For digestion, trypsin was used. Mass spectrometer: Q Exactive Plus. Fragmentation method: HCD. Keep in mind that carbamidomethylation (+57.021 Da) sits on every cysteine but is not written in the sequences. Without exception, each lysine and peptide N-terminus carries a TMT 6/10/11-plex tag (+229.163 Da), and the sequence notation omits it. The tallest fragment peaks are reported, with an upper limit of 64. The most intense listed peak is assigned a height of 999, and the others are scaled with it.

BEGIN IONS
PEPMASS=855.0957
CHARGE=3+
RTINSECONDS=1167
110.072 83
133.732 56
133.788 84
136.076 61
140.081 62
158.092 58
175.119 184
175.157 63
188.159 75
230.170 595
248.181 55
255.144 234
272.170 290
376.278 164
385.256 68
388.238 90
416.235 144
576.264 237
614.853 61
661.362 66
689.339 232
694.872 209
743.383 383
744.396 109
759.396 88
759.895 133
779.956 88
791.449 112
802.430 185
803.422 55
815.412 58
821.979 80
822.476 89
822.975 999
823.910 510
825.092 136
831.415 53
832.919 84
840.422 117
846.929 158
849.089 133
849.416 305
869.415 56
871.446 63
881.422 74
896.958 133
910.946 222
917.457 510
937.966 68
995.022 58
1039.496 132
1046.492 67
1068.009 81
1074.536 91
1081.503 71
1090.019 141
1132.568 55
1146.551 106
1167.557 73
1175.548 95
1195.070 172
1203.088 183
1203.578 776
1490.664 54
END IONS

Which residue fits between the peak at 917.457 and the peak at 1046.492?
The interval measures 129.035 and matches glutamate (E), residue mass 129.043.

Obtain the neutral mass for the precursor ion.
2562.265 Da; that is (m/z − 1.00728) times 3.

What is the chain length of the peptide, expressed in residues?
17 residues long.

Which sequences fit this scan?
* GECLIDEECKQPCTIPR - very high

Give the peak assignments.
tag ion 230.170, b6+ 917.457, y11++ 823.910, y6+ 743.383, prec-NH3+++ 849.416, y2+ 272.170, b3+ 576.264, y2-NH3+ 255.144, b4+ 689.339, b11++ 910.946, y9++ 694.872, b5+ 802.430, y1+ 175.119, b16++ 1195.070, b10++ 846.929, b2+ 416.235, b14++ 1090.019, prec-H2O+++ 849.089, y10++ M+1 759.895, b13++ 1039.496, b15++ 1146.551, b8+ 1175.548, y15++ 1074.536, a2+ 388.238, y10++ 759.396, y12++ 881.422, b14-NH3++ 1081.503, y3+ 385.256, y13++ 937.966, b7+ 1046.492, y7+ 871.446, y8++ 614.853, y11-NH3++ 815.412, y1-NH3+ 158.092

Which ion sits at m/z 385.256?
That's y3+ at m/z 385.256, in other words the last 3 residues (IPR), charge 1+.

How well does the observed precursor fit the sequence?
m/z calculated: 855.0955. Resulting error: +0.3 ppm.

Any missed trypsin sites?
1 in total, after K10.

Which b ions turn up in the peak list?
b2, b3, b4, b5, b6, b7, b8, b10, b11, b13, b14, b15 and b16.